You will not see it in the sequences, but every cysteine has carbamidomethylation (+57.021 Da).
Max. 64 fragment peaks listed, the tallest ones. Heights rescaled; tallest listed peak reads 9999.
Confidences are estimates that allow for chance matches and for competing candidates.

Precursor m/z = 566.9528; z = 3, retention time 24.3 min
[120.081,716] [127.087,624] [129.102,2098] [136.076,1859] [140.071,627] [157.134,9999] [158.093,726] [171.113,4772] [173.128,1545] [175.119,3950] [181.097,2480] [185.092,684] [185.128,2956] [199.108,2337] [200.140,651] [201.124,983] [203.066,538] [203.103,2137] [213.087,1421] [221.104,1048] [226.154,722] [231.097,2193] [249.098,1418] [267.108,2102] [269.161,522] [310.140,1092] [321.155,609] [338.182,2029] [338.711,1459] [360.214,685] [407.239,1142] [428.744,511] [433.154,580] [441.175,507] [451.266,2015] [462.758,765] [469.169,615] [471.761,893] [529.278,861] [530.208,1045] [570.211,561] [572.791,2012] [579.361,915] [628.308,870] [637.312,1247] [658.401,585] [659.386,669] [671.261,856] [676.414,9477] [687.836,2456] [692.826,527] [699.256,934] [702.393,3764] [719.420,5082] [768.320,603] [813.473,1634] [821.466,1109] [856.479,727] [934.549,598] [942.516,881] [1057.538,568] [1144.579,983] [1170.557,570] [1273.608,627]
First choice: no reliable match
Precursor neutral mass: 1697.837 Da

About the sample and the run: Peptides were generated by digestion with trypsin. Fragmentation was carried out by HCD.